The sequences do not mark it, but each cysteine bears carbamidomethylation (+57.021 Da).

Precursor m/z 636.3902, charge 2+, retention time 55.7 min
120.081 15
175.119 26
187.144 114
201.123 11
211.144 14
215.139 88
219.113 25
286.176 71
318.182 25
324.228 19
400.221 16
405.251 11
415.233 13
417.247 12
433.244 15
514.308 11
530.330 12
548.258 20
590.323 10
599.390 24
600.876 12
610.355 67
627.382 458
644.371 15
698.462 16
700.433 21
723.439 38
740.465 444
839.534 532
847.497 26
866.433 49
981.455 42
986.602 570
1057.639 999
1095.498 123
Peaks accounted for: 175.119 = y1, 417.247 = y3, 530.330 = y4, 627.382 = y5, 740.465 = y6, 839.534 = y7, 986.602 = y8, 1057.639 = y9, 215.139 = b2, 286.176 = b3, 433.244 = b4, 400.221 = y3-NH3, 610.355 = y5-NH3, 723.439 = y6-NH3, 415.233 = b4-H2O, 187.144 = a2, 405.251 = a4, 211.144 = internal-LP, 219.113 = internal-AF, 318.182 = internal-AFV, 324.228 = internal-LPI, 120.081 = imm(F)
Best match: TLAFVLPIIER (99%)
Mods: none | Calculated mass: 1270.7649 Da | Precursor error: +0.7 ppm | Matched intensity: 90% | Bonds covered: 8 of 10 | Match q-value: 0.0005 | Order not shown by the fragments: T1-L2, I9-E10

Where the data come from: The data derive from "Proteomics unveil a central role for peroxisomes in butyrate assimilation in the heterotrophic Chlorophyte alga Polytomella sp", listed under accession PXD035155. The sample is from Polytomella sp. SAG 198.80. Experimental condition: strain: SAG 198.80; material: cells; medium: HAP medium with acetate (1 gC/L); time: exponential growth phase. Digestion of the proteins employed trypsin. Spectra were acquired on Q Exactive HF.